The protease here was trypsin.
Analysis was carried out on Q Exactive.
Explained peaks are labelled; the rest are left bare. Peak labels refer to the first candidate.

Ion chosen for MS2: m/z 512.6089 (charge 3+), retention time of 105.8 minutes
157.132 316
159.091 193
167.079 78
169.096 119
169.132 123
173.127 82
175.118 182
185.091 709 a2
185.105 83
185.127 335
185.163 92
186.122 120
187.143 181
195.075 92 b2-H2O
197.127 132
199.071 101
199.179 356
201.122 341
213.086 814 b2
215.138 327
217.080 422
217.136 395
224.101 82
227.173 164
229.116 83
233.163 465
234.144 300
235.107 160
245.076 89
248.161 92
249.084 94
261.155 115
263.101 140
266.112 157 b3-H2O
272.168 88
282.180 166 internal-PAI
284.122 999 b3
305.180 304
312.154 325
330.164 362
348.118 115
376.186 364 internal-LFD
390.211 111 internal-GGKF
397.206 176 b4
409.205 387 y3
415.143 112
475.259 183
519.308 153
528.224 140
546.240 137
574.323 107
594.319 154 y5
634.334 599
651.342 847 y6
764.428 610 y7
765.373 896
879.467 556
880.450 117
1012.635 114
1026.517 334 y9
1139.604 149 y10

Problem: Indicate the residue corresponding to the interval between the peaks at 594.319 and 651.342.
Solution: The distance between the peaks is 57.023, which fits the residue mass of glycine (G), 57.021.

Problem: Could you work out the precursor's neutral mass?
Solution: Subtract 1.00728 from the m/z and multiply the result by 3: 1534.805 Da.

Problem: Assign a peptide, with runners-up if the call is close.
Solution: DPAILFDLGGKFDK
How sure: near certain
Alternative assignments: none found

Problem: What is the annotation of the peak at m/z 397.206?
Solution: At m/z 397.206 the ion is b4, which denotes the first 4 residues (DPAI), charge 1+.

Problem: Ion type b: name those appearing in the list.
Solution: b2, b3 and b4.

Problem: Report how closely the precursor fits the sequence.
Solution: The calculated m/z equals 512.6083; accordingly, the error equals +1.1 ppm.